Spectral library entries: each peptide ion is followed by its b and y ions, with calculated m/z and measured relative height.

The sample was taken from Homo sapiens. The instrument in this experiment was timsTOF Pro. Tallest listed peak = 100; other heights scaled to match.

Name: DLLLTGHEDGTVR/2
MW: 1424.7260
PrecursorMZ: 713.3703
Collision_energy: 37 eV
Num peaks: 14
229.118 79 b2
432.257 49 y4
455.286 53 b4
547.283 100 y5
676.326 46 y6
750.414 77 b7
813.385 80 y7
870.406 51 y8
879.457 35 b8
971.454 78 y9
994.484 50 b9
1051.505 34 b10
1084.538 51 y10
1152.553 15 b11

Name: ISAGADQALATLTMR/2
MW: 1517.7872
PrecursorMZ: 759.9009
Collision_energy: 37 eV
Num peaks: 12
329.182 60 b4
400.219 69 b5
407.207 85 y3
621.339 100 y5
692.376 38 y6
714.342 45 b8
805.460 40 y7
876.497 48 y8
1004.556 77 y9
1119.583 49 y10
1190.620 47 y11
1247.641 45 y12

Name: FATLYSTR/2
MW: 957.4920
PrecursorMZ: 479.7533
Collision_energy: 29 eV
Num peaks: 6
320.160 47 b3
363.199 38 y3
526.262 100 y4
639.346 36 y5
740.394 79 y6
811.431 69 y7